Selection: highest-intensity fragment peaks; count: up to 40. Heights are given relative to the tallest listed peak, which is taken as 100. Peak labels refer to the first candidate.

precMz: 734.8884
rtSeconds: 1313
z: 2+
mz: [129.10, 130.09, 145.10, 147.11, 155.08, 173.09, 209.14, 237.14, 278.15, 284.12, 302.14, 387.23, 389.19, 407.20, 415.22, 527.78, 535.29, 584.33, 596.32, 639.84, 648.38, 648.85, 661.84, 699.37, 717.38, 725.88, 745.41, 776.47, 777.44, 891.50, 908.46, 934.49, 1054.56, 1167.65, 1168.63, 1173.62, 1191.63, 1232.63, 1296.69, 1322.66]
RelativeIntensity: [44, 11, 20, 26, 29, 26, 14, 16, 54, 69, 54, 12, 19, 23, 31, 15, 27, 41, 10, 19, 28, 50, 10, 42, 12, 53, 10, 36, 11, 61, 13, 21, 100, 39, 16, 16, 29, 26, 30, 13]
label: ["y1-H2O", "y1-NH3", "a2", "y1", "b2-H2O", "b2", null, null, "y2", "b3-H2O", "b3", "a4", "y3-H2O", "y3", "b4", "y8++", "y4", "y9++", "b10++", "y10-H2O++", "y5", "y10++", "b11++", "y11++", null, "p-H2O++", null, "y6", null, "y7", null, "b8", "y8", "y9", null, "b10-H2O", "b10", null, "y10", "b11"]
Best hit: ATELYDKLKEMK
How sure: very high
Runners-up: nothing close
Theoretical neutral mass: 1467.7643 Da
Precursor error: -1.4 ppm
Backbone bonds with an ion: 11 of 11
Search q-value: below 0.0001
Source protein: Phosphoserine phosphatase (MMP0542, Q6LZT1)
Protein positions: 189-200
Protein's organism: Methanococcus maripaludis
Neutral mass: 1467.762 Da
Order taken from the database: none

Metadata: The study's record names Nitratidesulfovibrio vulgaris str. Hildenborough and Methanococcus maripaludis S2. The sample: treatment: monoculture; material: whole cells; medium: CCMA medium, anaerobic, 37 °C; time: stationary phase. Enzymatic digestion was performed using trypsin. Run on Orbitrap Exploris 480, fragmented with HCD.